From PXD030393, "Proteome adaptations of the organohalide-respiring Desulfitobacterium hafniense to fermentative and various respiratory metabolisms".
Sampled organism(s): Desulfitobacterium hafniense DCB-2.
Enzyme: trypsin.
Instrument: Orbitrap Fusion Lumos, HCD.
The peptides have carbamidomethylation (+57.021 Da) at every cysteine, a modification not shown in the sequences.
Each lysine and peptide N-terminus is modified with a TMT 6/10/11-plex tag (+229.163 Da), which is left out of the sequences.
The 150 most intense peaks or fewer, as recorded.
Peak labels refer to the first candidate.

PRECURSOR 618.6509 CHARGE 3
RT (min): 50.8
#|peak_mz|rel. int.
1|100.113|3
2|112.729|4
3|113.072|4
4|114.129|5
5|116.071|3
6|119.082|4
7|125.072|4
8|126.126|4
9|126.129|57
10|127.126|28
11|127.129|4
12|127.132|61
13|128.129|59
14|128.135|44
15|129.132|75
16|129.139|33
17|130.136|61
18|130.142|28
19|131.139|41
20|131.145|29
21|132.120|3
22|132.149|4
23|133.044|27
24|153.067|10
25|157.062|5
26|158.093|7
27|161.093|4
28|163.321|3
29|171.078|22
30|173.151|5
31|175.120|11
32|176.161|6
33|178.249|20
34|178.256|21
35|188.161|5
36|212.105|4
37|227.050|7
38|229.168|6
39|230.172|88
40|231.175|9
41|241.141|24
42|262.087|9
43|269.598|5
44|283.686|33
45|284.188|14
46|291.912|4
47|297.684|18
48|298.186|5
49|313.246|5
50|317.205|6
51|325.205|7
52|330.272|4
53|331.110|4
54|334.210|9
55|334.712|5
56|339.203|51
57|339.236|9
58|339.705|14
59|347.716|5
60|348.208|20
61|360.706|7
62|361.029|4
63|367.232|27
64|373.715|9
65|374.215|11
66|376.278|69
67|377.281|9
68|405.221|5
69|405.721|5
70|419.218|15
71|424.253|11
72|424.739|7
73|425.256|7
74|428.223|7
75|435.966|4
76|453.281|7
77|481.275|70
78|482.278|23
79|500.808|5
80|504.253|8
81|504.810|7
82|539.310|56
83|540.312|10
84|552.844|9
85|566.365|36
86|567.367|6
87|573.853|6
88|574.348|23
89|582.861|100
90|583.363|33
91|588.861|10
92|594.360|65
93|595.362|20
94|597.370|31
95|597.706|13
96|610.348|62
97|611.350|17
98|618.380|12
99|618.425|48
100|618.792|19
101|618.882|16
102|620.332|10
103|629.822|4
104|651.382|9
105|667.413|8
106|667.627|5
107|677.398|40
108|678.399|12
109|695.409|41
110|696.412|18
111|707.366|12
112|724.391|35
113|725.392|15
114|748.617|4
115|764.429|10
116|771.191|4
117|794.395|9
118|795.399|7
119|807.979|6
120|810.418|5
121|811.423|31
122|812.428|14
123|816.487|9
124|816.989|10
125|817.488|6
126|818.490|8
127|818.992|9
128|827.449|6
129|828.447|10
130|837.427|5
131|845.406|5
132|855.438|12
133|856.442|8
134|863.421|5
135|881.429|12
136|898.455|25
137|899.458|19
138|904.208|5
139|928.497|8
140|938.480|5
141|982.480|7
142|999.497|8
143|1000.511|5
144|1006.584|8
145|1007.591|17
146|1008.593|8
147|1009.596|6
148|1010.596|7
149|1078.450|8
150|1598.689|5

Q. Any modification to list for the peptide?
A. Yes. Reportable: dioxidation on M12.

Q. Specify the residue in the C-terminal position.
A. Lysine, i.e. K.

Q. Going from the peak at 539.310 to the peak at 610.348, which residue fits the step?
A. The step is 71.038; alanine (A) has residue mass 71.037 and matches it.

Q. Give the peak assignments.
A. 126.126: tag reporter; 126.129: tag reporter; 127.126: tag reporter; 127.129: tag reporter; 127.132: tag reporter; 128.129: tag reporter; 128.135: tag reporter; 129.132: tag reporter; 129.139: tag reporter; 130.136: tag reporter; 130.142: tag reporter; 131.139: tag reporter; 131.145: tag reporter; 132.149: tag reporter isotope; 133.044: imm(C(cam)); 230.172: whole tag; 231.175: whole tag isotope; 241.141: b3^2+; 262.087: internal TC; 297.684: b4^2+; 298.186: b4^2+ isotope; 339.203: b5-H2O^2+; 339.236: a1; 339.705: b5-H2O^2+ isotope; 348.208: b5^2+; 367.232: b1; 376.278: y1; 377.281: y1 isotope; 419.218: b6-H2O^2+; 424.253: b2; 425.256: b2 isotope; 428.223: b6^2+; 453.281: a3; 481.275: b3; 482.278: b3 isotope; 539.310: y2; 540.312: y2 isotope; 566.365: a4; 567.367: a4 isotope; 594.360: b4; 595.362: b4 isotope; 610.348: y3; 611.350: y3 isotope; 667.413: a5; 677.398: b5-H2O; 678.399: b5-H2O isotope; 695.409: b5; 696.412: b5 isotope; 707.366: y4-NH3; 724.391: y4; 725.392: y4 isotope; 794.395: y5-NH3; 795.399: y5-NH3 isotope; 811.423: y5; 812.428: y5 isotope; 827.449: a6; 837.427: b6-H2O; 855.438: b6; 856.442: b6 isotope; 881.429: y6-NH3; 898.455: y6; 899.458: y6 isotope; 938.480: b7-H2O; 982.480: y7-NH3; 999.497: y7

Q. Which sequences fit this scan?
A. HGGLTCTSSNAM[Dioxidation]K - 90%

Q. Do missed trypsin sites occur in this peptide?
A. The peptide contains none.

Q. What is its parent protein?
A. Quinolinate synthase (nadA, B8FY93), residues 148 to 160.

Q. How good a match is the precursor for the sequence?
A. The deviation from the calculated m/z of 618.6465 is +7.1 ppm.

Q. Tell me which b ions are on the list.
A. b1, b2, b3, b4, b5 and b6.